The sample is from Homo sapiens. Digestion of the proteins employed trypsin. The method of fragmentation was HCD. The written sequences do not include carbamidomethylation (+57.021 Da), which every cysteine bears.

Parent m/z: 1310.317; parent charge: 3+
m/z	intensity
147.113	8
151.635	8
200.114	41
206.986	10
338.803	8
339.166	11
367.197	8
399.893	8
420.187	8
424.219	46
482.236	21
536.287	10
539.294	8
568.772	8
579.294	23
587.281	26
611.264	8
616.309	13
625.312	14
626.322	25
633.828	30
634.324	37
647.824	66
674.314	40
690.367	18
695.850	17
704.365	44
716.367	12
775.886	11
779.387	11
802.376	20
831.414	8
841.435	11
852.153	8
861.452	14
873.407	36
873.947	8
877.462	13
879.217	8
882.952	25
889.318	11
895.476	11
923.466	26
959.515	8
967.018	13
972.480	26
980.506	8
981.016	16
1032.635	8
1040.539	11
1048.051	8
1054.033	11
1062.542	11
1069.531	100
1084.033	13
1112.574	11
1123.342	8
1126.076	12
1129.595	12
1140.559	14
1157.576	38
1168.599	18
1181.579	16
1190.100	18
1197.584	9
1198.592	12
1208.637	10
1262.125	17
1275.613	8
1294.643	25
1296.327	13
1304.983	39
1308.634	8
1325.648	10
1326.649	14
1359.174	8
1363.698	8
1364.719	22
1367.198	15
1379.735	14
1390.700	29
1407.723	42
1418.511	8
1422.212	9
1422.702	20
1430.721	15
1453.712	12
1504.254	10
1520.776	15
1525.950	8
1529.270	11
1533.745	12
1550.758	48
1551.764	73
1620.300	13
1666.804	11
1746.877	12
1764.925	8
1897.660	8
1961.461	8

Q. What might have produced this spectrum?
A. (+43.01)-RPLEQQQPHHIPTSAPVYQQPQQQPVAQSYGGYK (confidence 0.99)

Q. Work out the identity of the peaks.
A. y_10 at 1069.53, y_14 isotope at 1551.76, b_10++ at 647.82, y_14 at 1550.76, y_4 at 424.22, b_11++ at 704.37, b_11 at 1407.72, b_1 at 200.11, y_6 at 674.31, b_9 at 1157.58, y_8 at 873.41, b_11-NH3 at 1390.70, b_7 at 923.47, y_5 at 587.28, y_9 at 972.48, b_10 at 1294.64, b_9++ at 579.29, internal-QQQP at 482.24, b_24-NH3++ isotope at 1422.70, y_7 at 802.38, b_20++ at 1190.10, b_11-NH3++ at 695.85, b_20-NH3++ at 1181.58, b_17++ isotope at 981.02, b_24++ at 1430.72, a_11 at 1379.74, y_12 isotope at 1326.65, b_9-NH3 at 1140.56, internal-PVYQQ at 616.31, y_11 isotope at 1198.59, y_13 at 1453.71, b_19++ at 1126.08, b_15-NH3 at 1746.88, y_14-NH3 at 1533.75, a_7 at 895.48, y_14++ at 775.89, y_12 at 1325.65, y_11 at 1197.58, b_24-NH3++ at 1422.21, b_4 at 539.29, y_3 at 367.20, internal-YQQ at 420.19, b_17++ at 980.51, y_1 at 147.11

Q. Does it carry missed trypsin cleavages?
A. No site was missed.

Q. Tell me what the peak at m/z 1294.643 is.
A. m/z 1294.643: b_10, the first 10 residues (RPLEQQQPHH), charge 1+.